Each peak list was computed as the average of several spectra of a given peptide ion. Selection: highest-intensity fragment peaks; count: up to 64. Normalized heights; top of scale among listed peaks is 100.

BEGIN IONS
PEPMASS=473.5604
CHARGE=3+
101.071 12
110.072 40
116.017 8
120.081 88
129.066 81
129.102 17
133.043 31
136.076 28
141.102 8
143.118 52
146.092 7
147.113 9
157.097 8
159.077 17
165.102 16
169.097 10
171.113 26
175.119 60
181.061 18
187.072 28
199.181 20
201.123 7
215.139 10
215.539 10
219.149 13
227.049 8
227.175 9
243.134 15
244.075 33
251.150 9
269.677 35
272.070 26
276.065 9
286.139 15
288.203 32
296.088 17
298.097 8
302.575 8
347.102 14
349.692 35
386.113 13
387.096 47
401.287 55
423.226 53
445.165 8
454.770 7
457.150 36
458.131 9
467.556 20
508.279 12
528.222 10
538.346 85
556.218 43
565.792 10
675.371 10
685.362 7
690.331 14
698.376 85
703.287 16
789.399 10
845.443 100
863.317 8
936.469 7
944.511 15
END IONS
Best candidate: QC[+57.0215]DAVFC[+57.0215]HLIR
Reliability: 99%
Modified residues: carbamidomethylation on C2 and carbamidomethylation on C7
Formula: C60H95N19O17S2
Backbone bonds with an ion: 9 of 10
Peak annotations: a1 101.07, immonium H 110.07, immonium F 120.08, immonium C(cam) 133.04, internal AV-CO 143.12, internal DA-CO 159.08, internal AV 171.11, y1 175.12, internal DA 187.07, internal LI-CO 199.18, internal LI 227.18, internal HL 251.15, y4 2+ 269.68, b2-NH3 272.07, internal C[+57.0215]D 276.07, internal DAV 286.14, y2 288.20, internal C[+57.0215]H 298.10, internal C[+57.0215]DA 347.10, y5 2+ 349.69, b3-H2O 386.11, b3-NH3 387.10, y3 401.29, y6 2+ 423.23, internal FC[+57.0215]H 445.17, b4-H2O 457.15, b4-NH3 458.13, precursor-H2O 3+ 467.56, y8 2+ 508.28, y4 538.35, b5-H2O 556.22, y9 2+ 565.79, y5 698.38, b6-H2O 703.29, y6 845.44, b7-H2O 863.32, y7 944.51

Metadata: In terms of species, the sample is from Escherichia coli. Fragmentation mode: HCD.